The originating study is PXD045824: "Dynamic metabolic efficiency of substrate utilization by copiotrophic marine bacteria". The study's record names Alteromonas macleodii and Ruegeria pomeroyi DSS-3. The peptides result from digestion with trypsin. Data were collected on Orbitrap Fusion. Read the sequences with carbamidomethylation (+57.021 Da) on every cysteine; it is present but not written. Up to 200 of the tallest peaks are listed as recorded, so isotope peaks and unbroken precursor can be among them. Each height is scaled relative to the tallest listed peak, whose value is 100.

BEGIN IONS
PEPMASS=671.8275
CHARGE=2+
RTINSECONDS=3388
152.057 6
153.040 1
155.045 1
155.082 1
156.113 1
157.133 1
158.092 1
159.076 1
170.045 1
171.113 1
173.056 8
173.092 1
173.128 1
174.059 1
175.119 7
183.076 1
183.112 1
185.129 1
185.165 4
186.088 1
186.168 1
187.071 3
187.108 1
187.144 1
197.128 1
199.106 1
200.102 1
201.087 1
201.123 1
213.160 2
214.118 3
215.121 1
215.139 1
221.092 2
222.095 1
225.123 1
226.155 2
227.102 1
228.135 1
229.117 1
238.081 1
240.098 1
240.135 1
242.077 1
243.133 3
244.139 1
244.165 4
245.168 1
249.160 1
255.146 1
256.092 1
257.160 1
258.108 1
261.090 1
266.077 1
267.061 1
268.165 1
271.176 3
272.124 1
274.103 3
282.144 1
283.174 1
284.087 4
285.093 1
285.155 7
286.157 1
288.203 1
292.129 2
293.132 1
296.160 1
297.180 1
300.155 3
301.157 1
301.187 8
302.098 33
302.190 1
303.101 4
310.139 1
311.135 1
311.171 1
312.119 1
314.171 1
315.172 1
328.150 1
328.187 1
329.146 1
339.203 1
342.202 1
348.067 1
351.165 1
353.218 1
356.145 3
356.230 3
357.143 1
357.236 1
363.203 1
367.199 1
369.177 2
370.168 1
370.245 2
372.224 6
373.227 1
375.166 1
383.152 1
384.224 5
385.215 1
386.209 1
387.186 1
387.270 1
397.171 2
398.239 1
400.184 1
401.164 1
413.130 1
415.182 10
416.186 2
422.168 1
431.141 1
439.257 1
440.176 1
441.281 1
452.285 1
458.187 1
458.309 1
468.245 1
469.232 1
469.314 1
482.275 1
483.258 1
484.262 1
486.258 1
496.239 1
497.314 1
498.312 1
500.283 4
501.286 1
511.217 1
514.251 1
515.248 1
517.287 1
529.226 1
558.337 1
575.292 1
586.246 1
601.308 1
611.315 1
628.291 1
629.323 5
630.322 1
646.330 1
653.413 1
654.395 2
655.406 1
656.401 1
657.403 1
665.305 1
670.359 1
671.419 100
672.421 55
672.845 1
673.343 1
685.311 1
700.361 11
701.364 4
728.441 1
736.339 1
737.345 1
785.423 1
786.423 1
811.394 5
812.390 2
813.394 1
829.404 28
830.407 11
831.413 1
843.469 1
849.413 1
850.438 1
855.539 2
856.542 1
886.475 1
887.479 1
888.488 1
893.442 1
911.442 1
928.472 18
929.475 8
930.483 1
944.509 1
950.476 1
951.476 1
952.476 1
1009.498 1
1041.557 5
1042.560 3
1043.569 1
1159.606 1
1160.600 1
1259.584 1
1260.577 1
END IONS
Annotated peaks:
244.165	y2
301.187	y3
372.224	y4
500.283	y5
629.323	y6
700.361	y7
829.404	y8
928.472	y9
1041.557	y10
173.056	b2
302.098	b3
415.182	b4
514.251	b5
226.155	y2-H2O
283.174	y3-H2O
483.258	y5-NH3
611.315	y6-H2O
811.394	y8-H2O
911.442	y9-NH3
155.045	b2-H2O
284.087	b3-H2O
397.171	b4-H2O
496.239	b5-H2O
274.103	a3
387.186	a4
486.258	a5
155.082	GP internal
159.076	GE-CO internal
173.092	EA-CO internal
183.076	EA-H2O internal
185.165	LV-CO internal
187.071	GE internal
200.102	QA internal
201.087	EA internal
201.123	VE-CO internal
213.160	LV internal
215.139	EL-CO internal
225.123	EL-H2O internal
229.117	VE internal
240.098	EQ-H2O internal
243.133	EL internal
258.108	EQ internal
282.144	GEL-H2O internal
300.155	GEL internal
311.135	AEQ-H2O internal
329.146	AEQ internal
342.202	ELV internal
400.184	AEQA internal
458.187	EAEQ internal
174.059	b2 iso1
186.168	LV-CO internal iso1
244.139	EL internal iso1
245.168	y2 iso1
285.093	b3-H2O iso1
301.157	GEL internal iso1
302.190	y3 iso1
303.101	b3 iso1
373.227	y4 iso1
416.186	b4 iso1
484.262	y5-NH3 iso1
501.286	y5 iso1
630.322	y6 iso1
701.364	y7 iso1
830.407	y8 iso1
831.413	y8 iso2
929.475	y9 iso1
930.483	y9 iso2
1042.560	y10 iso1
1043.569	y10 iso2
Candidate: DGELVEAEQAGPK
Conf.: almost certain, 99%
Chemical formula: C56H91N15O23
Explained intensity: 46%
Bond coverage: 10 of 12
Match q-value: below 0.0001
From protein: Ribonuclease R (rnr, Q5LN82)
Taxon: Ruegeria pomeroyi
Observed mass: 1341.640 Da